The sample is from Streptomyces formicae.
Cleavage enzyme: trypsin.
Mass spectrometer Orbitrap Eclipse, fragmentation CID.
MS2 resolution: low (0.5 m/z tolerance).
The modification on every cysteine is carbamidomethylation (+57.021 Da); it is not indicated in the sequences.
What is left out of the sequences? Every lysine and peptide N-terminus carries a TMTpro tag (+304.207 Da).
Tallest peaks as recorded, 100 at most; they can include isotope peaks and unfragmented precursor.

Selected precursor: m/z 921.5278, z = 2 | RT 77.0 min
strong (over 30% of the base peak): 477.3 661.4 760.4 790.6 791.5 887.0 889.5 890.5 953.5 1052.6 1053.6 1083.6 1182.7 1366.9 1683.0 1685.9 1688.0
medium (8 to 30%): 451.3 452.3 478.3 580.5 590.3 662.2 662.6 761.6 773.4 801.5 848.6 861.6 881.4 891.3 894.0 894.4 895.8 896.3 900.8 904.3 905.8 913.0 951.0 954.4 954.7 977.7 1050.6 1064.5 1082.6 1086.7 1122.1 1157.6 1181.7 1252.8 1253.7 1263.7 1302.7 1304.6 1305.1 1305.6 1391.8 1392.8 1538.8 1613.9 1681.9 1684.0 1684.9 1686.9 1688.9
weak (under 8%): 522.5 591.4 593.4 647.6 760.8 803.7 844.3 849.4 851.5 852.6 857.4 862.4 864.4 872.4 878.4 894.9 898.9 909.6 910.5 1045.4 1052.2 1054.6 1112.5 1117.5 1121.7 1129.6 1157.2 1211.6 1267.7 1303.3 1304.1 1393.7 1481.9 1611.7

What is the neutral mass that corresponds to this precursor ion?
From (m/z − 1.00728) × 2 we get 1841.041 Da.

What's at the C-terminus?
Lysine, written K.

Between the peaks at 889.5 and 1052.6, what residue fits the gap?
The separation is 163.1, consistent with tyrosine (Y) at residue mass 163.1.

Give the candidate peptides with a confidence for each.
GDLAVEYPLEK (confidence 0.99)

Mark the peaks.
451.3: y_1; 580.5: y_2; 790.6: y_4; 953.5: y_5; 1082.6: y_6; 1181.7: y_7; 1252.8: y_8; 477.3: b_2; 590.3: b_3; 661.4: b_4; 760.4: b_5; 889.5: b_6; 1052.6: b_7; 1391.8: b_10; 773.4: y_4-17; 861.6: a_6; 1121.7: a_8; 478.3: b_2 M+1; 662.2: b_4 M+1; 954.4: y_5 M+1

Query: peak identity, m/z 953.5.
The peak at m/z 953.5 is y_5: the last 5 residues (YPLEK), charge 1+.

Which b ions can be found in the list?
b2, b3, b4, b5, b6, b7 and b10.

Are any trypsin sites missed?
No.

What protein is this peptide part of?
Pyruvate kinase (KY5_5549c, A0A291QGB3), residues 242 to 252.